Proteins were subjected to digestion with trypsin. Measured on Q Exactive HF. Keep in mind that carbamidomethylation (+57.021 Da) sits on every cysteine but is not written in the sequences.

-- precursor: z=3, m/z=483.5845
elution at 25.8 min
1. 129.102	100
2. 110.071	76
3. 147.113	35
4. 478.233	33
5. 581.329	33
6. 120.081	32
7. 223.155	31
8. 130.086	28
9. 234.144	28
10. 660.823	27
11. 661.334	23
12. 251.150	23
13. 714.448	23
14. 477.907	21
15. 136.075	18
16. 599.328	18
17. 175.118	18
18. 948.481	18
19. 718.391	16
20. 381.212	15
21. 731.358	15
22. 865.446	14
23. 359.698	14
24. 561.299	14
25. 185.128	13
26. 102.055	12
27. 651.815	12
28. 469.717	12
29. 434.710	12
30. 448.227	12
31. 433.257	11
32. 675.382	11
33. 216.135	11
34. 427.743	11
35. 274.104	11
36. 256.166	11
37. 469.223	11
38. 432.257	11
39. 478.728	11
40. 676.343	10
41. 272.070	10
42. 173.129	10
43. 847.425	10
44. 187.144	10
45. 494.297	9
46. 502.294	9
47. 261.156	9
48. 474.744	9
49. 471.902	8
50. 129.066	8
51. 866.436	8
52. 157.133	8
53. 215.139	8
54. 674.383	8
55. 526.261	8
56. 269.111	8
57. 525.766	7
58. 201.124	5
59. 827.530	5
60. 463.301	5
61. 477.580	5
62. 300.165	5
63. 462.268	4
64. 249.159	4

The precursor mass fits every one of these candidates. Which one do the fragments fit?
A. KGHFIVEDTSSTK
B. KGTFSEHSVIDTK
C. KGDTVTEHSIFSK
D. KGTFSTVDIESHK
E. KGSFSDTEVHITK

C, that is, KGDTVTEHSIFSK.

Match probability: 0.99
Peak labels: {"Imm-E": 102.055, "Imm-H": 110.071, "Imm-F": 120.081, "y1-H2O": 129.102, "y1-NH3": 130.086, "y1": 147.113, "int TV-CO": 173.129, "int TV": 201.124, "y2-H2O": 216.135, "y2": 234.144, "int GDT": 274.104, "y6^2": 359.698, "y3": 381.212, "b8^2": 434.710, "b9-H2O^2": 469.223, "b9-NH3^2": 469.717, "y8^2": 474.744, "precursor-H2O^3": 477.580, "precursor-NH3^3": 477.907, "b9^2": 478.233, "y4": 494.297, "b10-H2O^2": 525.766, "b10-NH3^2": 526.261, "y5": 581.329, "b12^2": 651.815, "y12^2": 660.823, "y6": 718.391, "b7": 731.358, "y7": 847.425, "y8": 948.481}